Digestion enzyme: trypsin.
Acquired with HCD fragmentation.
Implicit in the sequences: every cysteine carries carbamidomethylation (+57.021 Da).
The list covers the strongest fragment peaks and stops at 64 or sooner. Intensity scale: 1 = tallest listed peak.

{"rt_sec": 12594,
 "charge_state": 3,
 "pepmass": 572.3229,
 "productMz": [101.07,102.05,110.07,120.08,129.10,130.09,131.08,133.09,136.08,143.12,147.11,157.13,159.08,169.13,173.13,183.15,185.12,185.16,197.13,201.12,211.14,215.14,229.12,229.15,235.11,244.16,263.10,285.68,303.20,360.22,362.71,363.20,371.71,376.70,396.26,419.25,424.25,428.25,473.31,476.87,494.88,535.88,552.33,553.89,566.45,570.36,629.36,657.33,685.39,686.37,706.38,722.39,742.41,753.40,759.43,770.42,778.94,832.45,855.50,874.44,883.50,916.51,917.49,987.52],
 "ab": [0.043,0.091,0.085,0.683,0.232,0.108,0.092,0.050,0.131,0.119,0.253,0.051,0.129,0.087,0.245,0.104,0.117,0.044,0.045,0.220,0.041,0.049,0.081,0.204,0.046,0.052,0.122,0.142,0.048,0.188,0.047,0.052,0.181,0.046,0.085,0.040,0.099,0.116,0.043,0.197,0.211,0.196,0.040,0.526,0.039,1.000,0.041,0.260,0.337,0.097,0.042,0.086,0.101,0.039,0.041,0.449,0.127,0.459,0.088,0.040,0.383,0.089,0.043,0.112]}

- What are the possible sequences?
  #1 GTLNRDLLFDPLGGVK - 0.99

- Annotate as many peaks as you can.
    147.11 y1 +K
  303.20 y3 +GV
  360.22 y4 +G
  473.31 y5 +L
  570.36 y6 +P
  285.68 y6 2+
  685.39 y7 +D
  832.45 y8 +F
  722.39 y13 2+
  778.94 y14 2+ +L
  159.08 b2 +GT
  657.33 b6
  770.42 b7 +L
  883.50 b8 +L
  129.10 y1-H2O
  130.09 y1-NH3
  229.15 y2-NH3
  376.70 b7-H2O 2+
  131.08 a2
  244.16 a3
  855.50 a8
  183.15 int PL-CO
  197.13 int TL-H2O
  201.12 int DL-CO
  211.14 int PL
  215.14 int TL
  229.12 int DL
  235.11 int FD-CO
  263.10 int FD
  424.25 int PLGGV
  120.08 F immonium